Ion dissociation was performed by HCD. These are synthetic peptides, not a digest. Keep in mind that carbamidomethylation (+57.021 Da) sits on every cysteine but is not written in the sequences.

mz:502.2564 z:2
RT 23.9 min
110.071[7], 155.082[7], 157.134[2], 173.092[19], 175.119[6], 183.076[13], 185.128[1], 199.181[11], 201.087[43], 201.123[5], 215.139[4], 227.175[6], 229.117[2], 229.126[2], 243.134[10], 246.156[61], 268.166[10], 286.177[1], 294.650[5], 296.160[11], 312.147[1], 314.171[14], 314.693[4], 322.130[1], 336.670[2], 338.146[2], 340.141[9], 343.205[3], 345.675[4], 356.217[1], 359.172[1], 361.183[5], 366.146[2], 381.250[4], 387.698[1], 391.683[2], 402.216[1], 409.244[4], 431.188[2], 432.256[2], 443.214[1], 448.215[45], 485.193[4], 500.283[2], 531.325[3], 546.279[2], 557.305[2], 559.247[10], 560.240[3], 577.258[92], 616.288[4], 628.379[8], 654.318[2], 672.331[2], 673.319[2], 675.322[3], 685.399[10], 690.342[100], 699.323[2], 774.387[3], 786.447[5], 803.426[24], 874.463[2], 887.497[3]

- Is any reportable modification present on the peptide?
  Nope.

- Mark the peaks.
  y1 +R 175.119; y2 +A 246.156; y3 +D 361.183; y4 +S 448.215; y5 +E 577.258; y6 +L 690.342; y6^2 345.675; y7 +I 803.426; y7^2 402.216; y8 +A 874.463; b2 +EA 201.087; b3 +I 314.171; y4-NH3 431.188; y5-H2O 559.247; y6-H2O 672.331; y6-NH3 673.319; y6-H2O^2 336.670; b2-H2O 183.076; b3-H2O 296.160; b4-H2O 409.244; a2 173.092; a3 286.177; internal AI-CO 157.134; internal AI 185.128; internal IL-CO 199.181; internal LE-CO 215.139; internal IL 227.175; internal LE 243.134; internal ILE 356.217

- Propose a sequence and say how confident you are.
  EAILESDAR - secure, 99%

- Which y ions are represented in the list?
  y1, y2, y3, y4, y5, y6, y7 and y8.

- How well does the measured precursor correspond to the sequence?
  We calculate m/z 502.2564, so the error is +0.1 ppm.

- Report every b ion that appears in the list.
  b2 and b3.